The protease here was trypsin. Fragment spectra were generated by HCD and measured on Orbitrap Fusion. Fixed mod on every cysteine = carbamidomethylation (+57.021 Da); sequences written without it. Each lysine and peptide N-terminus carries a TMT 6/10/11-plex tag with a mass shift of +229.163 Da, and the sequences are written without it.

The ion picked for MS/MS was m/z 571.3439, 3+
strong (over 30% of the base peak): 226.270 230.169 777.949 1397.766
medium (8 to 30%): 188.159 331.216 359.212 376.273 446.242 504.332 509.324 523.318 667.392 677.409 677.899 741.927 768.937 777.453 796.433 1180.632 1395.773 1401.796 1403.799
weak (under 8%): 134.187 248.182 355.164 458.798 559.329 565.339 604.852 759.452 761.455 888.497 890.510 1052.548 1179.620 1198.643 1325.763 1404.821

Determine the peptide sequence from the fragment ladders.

Precursor (3+) at m/z 571.3439: neutral mass 1711.010 Da.

Start at 19.018 (water plus a proton) and follow the y series from the C-terminus:
y1 376.273: +357.255 = K(+229.16)
y2 504.332: +128.059 = Q
y3 667.392: +163.060 = Y
y4 796.433: +129.041 = E
Difference between MH+ and the last y ion: 915.58 = residues left unassigned

b ions read from the N-terminal end; the starting point is a proton (1.007):
b1 359.212: +358.205 = E with the terminal +229.16
b2 446.242: +87.030 = S
b3 559.329: +113.087 = L/I

Between the cleavages of b 559.329 and y 796.433, by the precursor mass: 357.26 = K(+229.16)

The peptide ESLKEYQK is the match, with a theoretical mass of 1711.012 Da. The ladders do not distinguish L from I.

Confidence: high, 99%
Peak annotations: 376.273 is y1; 504.332 is y2; 667.392 is y3; 796.433 is y4; 677.409 is y7++; 359.212 is b1; 446.242 is b2; 559.329 is b3; 458.798 is b4++; 523.318 is b5++; 604.852 is b6++; 331.216 is a1; 565.339 is parent-H2O+++; 230.169 is tag ion